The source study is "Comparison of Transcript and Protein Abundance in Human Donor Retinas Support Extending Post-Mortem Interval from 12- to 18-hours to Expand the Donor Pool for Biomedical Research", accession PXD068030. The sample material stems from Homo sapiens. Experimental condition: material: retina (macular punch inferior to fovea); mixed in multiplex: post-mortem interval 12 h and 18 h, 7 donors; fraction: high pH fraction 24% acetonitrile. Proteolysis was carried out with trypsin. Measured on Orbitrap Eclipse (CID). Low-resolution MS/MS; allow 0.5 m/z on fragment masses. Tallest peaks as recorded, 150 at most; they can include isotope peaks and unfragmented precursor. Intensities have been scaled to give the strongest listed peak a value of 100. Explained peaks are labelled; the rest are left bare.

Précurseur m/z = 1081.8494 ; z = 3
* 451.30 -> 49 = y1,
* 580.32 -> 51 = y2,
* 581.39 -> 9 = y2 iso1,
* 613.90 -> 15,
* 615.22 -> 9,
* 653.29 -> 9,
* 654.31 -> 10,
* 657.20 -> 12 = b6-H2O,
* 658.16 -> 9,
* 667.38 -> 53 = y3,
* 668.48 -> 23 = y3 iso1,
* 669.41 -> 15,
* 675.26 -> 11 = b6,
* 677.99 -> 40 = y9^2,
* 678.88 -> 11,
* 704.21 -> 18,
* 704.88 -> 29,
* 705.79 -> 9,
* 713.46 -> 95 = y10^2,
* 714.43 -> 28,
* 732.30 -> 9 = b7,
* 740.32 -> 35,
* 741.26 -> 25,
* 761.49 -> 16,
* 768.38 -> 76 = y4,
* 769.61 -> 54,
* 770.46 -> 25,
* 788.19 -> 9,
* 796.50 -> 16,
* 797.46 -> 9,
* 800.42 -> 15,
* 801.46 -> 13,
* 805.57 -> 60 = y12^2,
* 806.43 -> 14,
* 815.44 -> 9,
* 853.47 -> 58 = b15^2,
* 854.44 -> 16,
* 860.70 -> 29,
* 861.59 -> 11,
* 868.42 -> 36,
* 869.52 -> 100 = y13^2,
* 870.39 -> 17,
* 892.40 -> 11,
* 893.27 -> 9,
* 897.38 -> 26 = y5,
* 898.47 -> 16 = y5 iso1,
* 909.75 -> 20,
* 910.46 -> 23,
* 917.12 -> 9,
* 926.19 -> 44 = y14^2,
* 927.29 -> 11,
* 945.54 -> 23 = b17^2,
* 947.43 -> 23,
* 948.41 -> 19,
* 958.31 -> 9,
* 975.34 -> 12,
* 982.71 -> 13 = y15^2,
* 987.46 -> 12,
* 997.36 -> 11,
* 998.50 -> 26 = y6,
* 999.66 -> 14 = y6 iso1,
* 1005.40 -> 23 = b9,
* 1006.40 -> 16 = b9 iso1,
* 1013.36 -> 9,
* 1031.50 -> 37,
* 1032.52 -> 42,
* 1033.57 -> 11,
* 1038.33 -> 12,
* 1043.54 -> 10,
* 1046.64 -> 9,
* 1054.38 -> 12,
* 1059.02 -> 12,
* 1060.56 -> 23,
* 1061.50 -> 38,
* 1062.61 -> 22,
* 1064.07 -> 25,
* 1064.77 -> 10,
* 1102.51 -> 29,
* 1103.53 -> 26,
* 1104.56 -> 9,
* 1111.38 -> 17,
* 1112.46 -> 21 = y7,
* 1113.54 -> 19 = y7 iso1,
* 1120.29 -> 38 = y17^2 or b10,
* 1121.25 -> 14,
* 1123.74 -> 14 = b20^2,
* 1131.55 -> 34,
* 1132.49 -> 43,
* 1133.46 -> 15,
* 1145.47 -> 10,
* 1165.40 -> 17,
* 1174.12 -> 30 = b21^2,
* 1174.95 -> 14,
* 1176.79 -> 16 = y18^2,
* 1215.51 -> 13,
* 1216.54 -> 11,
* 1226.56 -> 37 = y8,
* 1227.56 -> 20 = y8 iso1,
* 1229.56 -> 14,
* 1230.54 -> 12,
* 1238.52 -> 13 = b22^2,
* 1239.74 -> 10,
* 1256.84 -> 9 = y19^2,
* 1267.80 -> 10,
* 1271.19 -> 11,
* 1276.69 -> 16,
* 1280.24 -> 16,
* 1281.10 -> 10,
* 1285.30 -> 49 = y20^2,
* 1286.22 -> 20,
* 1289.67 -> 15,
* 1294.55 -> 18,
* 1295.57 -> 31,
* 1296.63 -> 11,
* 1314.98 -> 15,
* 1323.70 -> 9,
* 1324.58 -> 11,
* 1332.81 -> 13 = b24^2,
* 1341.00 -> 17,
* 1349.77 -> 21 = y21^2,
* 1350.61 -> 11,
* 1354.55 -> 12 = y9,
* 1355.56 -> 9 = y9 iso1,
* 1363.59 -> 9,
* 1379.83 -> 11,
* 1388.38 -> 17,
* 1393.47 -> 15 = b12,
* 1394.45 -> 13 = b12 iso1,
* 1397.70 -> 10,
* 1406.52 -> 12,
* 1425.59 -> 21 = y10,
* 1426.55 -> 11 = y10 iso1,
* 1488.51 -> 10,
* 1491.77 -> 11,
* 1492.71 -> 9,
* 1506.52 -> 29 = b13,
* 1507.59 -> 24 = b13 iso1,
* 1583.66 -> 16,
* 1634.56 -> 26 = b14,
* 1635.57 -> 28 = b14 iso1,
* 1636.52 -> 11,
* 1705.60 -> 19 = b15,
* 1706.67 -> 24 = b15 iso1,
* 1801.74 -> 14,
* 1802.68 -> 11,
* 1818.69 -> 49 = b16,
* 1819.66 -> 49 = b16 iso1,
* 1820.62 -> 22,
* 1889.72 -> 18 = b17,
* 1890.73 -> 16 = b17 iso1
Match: TEDSLEGC(+57.02)LDC(+57.02)LLQALAQNNTETSEK(+304.21)
Chance of being right: 99%
PTMs: carbamidomethylation on C8, carbamidomethylation on C11 and a TMTpro tag on K26 | Mass error: +0.6 ppm | Explained intensity: 48% | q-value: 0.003 | Protein: Rap1 GTPase-GDP dissociation stimulator 1 (RAP1GDS1, P52306) | Residues: 19-44 | Species: Homo sapiens